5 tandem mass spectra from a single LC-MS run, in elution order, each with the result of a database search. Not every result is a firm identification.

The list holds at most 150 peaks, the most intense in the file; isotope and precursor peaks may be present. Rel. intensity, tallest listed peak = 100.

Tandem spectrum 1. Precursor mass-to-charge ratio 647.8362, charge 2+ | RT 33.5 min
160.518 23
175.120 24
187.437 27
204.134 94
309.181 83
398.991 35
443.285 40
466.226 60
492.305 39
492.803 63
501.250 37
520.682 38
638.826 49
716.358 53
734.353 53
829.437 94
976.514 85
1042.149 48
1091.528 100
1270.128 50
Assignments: 204.134 y(2), 466.226 y(4), 716.358 b(6), 829.437 b(7), 976.514 b(8), 1091.528 b(9), 638.826 parent-H2O^2+
Proposed sequence: RTSEELIFDGK
Match confidence: 90%

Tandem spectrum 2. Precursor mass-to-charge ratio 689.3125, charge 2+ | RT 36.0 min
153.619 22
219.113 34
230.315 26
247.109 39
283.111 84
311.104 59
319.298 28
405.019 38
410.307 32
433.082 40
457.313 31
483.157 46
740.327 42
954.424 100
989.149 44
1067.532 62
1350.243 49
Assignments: 954.424 y(7), 1067.532 y(8), 311.104 b(2), 247.109 b(2)-CH4SO, 283.111 a(2)
Proposed sequence: M(+15.99)YLQC(+57.02)YINEK
Match confidence: 60%
Other contenders: something unlisted (prob. 40%)

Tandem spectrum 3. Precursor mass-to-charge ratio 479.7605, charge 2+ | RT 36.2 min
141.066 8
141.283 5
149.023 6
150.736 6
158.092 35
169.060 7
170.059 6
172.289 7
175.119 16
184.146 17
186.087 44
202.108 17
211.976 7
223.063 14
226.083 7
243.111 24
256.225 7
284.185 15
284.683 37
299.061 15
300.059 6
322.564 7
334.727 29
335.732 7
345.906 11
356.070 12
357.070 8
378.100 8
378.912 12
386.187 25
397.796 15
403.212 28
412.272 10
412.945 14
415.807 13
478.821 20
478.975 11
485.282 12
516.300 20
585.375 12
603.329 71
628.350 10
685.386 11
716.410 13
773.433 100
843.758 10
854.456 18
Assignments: 175.119 y(1), 403.212 y(3), 516.300 y(4), 603.329 y(5), 716.410 y(6), 773.433 y(7), 186.087 b(2), 243.111 b(3), 386.187 y(3)-NH3, 169.060 b(2)-NH3, 226.083 b(3)-NH3, 158.092 a(2)
Proposed sequence: NAGLSLPMR
Match confidence: 99%

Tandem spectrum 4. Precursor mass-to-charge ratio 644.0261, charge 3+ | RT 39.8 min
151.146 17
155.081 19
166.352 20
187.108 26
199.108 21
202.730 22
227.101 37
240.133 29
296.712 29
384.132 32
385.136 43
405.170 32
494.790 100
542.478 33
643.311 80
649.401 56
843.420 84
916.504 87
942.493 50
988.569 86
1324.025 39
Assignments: 649.401 y(6), 988.569 y(9), 494.790 y(9)^2+, 187.108 b(2), 843.420 b(9), 942.493 b(10), 240.133 b(3)-H2O, 199.108 int(PE-CO), 227.101 int(PE)
Proposed sequence: VSAAGVKDDVPEIAFVGKK
Match confidence: 60%
Other contenders: something unlisted (prob. 40%)

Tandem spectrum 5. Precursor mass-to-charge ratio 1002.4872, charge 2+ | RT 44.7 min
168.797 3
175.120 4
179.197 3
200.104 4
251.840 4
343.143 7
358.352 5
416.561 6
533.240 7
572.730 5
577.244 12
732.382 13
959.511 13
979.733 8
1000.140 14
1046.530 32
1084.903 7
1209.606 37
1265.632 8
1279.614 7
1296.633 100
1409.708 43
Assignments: 175.120 y(1), 732.382 y(6), 959.511 y(8), 1046.530 y(9), 1209.606 y(10), 1296.633 y(11), 1409.708 y(12), 200.104 b(3), 1279.614 y(11)-NH3, 577.244 b(6)-H2O
Proposed sequence: AAGMTYISYSNIC(+57.02)ANIVR
Match confidence: 90%

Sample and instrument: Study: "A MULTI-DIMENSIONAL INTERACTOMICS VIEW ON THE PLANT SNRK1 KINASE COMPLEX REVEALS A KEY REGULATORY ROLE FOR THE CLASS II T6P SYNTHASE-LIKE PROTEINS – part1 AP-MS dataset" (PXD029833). Sample from Arabidopsis thaliana. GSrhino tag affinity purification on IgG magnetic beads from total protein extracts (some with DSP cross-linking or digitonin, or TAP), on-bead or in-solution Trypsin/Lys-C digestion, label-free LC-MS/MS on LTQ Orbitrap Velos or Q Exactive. The enzyme used for digestion was trypsin.